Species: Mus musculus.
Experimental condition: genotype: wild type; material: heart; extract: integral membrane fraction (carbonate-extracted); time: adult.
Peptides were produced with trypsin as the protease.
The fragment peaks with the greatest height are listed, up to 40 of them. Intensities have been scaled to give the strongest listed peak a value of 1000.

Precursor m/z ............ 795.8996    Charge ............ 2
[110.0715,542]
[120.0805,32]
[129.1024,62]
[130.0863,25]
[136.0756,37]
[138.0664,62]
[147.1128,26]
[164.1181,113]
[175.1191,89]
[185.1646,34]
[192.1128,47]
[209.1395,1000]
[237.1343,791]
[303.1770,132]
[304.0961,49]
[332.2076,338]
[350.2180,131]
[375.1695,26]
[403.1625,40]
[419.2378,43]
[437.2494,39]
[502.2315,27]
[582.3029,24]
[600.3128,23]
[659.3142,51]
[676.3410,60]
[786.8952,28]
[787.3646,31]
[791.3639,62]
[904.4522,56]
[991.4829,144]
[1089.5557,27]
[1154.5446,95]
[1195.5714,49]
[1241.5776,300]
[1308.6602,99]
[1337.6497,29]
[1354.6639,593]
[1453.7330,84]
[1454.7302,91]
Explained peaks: 175.1191 (y1 +R), 303.1770 (y2 +Q), 676.3410 (y5 +PFE), 791.3639 (y6 +S(+27.99)), 904.4522 (y7 +L), 991.4829 (y8 +S), 1154.5446 (y9 +Y), 1241.5776 (y10 +S), 1354.6639 (y11 +I), 1453.7330 (y12 +V), 237.1343 (b2 +HV), 350.2180 (b3 +I), 437.2494 (b4 +S), 600.3128 (b5 +Y), 659.3142 (y5-17), 332.2076 (b3-18), 419.2378 (b4-18), 582.3029 (b5-18), 209.1395 (a2), 786.8952 (prec-18^2), 502.2315 (int(PFEQ)), 110.0715 (H immonium), 120.0805 (F immonium), 136.0756 (Y immonium), 1454.7302 (y12 13C)
Top candidate: HVISYSLS(+27.99)PFEQR (confidence 0.90)
Mass error: +0.5 ppm
Bonds covered: 10 of 12
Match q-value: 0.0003
Protein: Cytochrome b-c1 complex subunit 8 (Uqcrq, Q9CQ69)
Position in protein: 13-25
Species: Mus musculus
Neutral mass: 1589.785 Da